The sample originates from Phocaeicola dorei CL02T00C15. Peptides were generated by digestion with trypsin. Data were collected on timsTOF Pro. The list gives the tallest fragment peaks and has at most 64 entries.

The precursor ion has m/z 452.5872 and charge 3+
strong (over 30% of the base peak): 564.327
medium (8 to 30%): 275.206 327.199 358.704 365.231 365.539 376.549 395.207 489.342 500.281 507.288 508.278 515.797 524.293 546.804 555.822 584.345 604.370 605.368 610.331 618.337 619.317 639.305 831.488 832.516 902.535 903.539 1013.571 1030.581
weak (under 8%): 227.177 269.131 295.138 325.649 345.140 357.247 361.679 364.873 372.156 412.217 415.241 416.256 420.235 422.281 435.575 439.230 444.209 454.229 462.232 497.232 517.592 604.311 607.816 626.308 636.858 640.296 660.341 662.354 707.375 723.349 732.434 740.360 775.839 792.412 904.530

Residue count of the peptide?
Peptide length = 12 residues.

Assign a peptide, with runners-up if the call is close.
* DLPQAVQDTIKK (high, 99%)

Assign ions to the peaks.
275.206: y2
345.140: internal-QDT
416.256: y7^2+
444.209: internal-VQDT
454.229: b4
489.342: y4
507.288: y9-17^2+
515.797: y9^2+
555.822: y10-17^2+
564.327: y10^2+
604.370: y5
732.434: y6
831.488: y7
902.535: y8
903.539: y8 iso1
1013.571: y9-17
1030.581: y9

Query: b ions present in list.
b4.

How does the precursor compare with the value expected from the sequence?
The expected m/z is 452.5892, making the error -4.3 ppm.

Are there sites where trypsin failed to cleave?
No cut occurred after K11, so the count is 1.